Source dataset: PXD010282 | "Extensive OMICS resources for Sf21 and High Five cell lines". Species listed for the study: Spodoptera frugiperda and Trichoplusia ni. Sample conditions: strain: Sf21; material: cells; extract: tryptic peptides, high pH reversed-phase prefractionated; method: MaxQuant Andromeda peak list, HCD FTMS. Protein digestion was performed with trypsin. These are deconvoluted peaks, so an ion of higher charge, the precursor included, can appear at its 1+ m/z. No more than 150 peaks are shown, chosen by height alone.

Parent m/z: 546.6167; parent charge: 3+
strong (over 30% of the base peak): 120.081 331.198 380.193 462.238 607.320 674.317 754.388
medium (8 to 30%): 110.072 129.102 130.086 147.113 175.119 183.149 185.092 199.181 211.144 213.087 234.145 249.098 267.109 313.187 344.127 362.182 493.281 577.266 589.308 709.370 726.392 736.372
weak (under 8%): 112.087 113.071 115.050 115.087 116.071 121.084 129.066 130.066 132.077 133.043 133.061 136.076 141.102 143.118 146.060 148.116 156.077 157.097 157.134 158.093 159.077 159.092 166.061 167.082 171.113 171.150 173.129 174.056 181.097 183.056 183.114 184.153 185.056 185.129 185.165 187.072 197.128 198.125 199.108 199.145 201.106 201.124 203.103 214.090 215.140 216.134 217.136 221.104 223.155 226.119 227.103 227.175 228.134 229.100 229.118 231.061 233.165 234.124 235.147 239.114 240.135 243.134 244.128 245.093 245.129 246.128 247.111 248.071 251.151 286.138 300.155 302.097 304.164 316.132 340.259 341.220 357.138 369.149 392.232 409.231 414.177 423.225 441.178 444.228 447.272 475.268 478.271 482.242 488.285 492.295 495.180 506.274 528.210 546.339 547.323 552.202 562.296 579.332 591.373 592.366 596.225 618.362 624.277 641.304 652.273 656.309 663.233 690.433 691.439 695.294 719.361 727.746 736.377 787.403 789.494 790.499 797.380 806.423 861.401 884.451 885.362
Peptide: EHLLNFPLPDMPSK
Match confidence: 99%
Modifications: none; Molecular formula: C75H116N18O21S; Precursor error: -0.0 ppm; Matched intensity: 77%; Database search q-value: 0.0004; Observed mass: 1636.828 Da; Stretches of unproven order: E1-H2
Labelled peaks:
* 110.072 = imm H
* 120.081 = imm F
* 121.084 = imm F isotope
* 129.102 = y1-18
* 130.086 = y1-17
* 147.113 = y1
* 148.116 = y1 isotope
* 157.097 = y3-18^2
* 167.082 = internal PS-18
* 183.149 = internal PL-28
* 184.153 = internal PL-28 isotope
* 185.092 = internal PS
* 199.181 = internal LL-28
* 201.106 = internal MP-28
* 211.144 = internal PL
* 213.087 = internal PD
* 214.090 = internal PD isotope
* 216.134 = y2-18
* 217.136 = y2-18 isotope
* 223.155 = internal HL-28
* 227.175 = internal LL
* 228.134 = internal LN
* 229.100 = internal MP
* 234.145 = y2
* 235.147 = y2 isotope
* 239.114 = a2
* 245.129 = internal FP
* 249.098 = b2-18
* 251.151 = internal HL
* 267.109 = b2
* 304.164 = b5^2
* 313.187 = y3-18
* 316.132 = internal MPS
* 331.198 = y3
* 341.220 = internal LLN
* 344.127 = internal PDM
* 362.182 = b3-18
* 380.193 = b3
* 423.225 = internal PLPD
* 441.178 = internal PDMP
* 444.228 = y4-18
* 462.238 = y4
* 475.268 = b4-18
* 488.285 = internal LLNF
* 493.281 = b4
* 528.210 = internal PDMPS
* 577.266 = y5
* 589.308 = b5-18
* 607.320 = b5
* 656.309 = y6-18
* 674.317 = y6
* 726.392 = a6
* 736.377 = b6-18
* 754.388 = b6
* 787.403 = y7
* 884.451 = y8